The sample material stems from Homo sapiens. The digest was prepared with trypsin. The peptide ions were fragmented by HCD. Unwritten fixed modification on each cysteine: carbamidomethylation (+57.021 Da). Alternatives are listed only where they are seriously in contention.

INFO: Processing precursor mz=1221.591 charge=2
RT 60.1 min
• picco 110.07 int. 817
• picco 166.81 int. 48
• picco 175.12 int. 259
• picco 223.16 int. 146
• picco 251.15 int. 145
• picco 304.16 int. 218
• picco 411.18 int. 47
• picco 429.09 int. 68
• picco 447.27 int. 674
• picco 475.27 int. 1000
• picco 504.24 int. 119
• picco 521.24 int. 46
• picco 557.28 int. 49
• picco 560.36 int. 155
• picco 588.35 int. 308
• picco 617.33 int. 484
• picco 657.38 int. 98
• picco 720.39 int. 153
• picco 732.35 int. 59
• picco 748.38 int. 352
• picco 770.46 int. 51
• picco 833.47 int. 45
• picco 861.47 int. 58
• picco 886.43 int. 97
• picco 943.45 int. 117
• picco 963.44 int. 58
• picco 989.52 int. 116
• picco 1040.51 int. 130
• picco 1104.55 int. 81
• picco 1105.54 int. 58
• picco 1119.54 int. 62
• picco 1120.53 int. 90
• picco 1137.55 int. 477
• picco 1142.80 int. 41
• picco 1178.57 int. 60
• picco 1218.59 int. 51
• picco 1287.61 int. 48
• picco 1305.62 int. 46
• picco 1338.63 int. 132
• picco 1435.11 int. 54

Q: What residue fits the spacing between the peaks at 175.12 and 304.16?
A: It works out to 129.04, which fits glutamate (E) (residue mass 129.04).

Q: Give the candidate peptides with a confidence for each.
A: [Gln->pyro-Glu]-QLLHLCLQDGGSPPGPGDLAEER
Match probability: 99%

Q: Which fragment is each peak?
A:
- y1, 175.12
- y2, 304.16
- y4, 504.24
- y5, 617.33
- y6, 732.35
- y8, 886.43
- y9, 943.45
- y10, 1040.51
- y11, 1137.55
- y14, 1338.63
- b4, 475.27
- b5, 588.35
- b6, 748.38
- b7, 861.47
- b8, 989.52
- b9, 1104.55
- b11, 1218.59
- b12, 1305.62
- y11-18, 1119.54
- y11-17, 1120.53
- b12-18, 1287.61
- a4, 447.27
- a5, 560.36
- a6, 720.39
- a7, 833.47
- int LH-28, 223.16
- int LH, 251.15
- int HLC, 411.18
- int PPGPGD, 521.24
- immonium H, 110.07

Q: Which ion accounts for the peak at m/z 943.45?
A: Peak at m/z 943.45, assigned y9: the last 9 residues (GPGDLAEER), charge 1+.

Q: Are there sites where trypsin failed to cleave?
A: Missed sites: 0.

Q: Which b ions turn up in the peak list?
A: b4, b5, b6, b7, b8, b9, b11 and b12.

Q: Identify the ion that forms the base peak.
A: m/z 475.27 is assigned as b4, that is, the first 4 residues (QLLH), charge 1+.